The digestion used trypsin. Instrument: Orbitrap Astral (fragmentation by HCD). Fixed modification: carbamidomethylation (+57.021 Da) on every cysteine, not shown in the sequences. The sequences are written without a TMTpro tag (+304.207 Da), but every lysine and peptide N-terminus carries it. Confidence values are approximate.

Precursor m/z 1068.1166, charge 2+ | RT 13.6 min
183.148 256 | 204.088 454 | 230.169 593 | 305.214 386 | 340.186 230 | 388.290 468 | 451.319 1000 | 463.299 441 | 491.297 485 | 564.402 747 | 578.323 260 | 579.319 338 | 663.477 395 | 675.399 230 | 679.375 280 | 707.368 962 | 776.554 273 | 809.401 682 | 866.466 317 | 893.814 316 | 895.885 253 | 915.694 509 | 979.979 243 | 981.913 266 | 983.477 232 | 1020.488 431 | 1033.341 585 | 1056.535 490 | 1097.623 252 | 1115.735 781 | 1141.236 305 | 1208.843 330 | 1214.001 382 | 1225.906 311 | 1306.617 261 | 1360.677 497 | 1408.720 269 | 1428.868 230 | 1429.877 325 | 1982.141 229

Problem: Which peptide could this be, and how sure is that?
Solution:
#1 WSEPSEPLELVIK (high)

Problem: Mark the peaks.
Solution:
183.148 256 n/a | 204.088 454 n/a | 230.169 593 n/a | 305.214 386 intact tag | 340.186 230 internal EPL | 388.290 468 n/a | 451.319 1000 y1 | 463.299 441 a1 | 491.297 485 b1 | 564.402 747 y2 | 578.323 260 b2 | 579.319 338 n/a | 663.477 395 y3 | 675.399 230 n/a | 679.375 280 a3 | 707.368 962 b3 | 776.554 273 y4 | 809.401 682 n/a | 866.466 317 n/a | 893.814 316 n/a | 895.885 253 n/a | 915.694 509 n/a | 979.979 243 n/a | 981.913 266 n/a | 983.477 232 n/a | 1020.488 431 b6 | 1033.341 585 n/a | 1056.535 490 n/a | 1097.623 252 n/a | 1115.735 781 y7 | 1141.236 305 n/a | 1208.843 330 n/a | 1214.001 382 n/a | 1225.906 311 n/a | 1306.617 261 n/a | 1360.677 497 n/a | 1408.720 269 n/a | 1428.868 230 y10 | 1429.877 325 y10 13C | 1982.141 229 n/a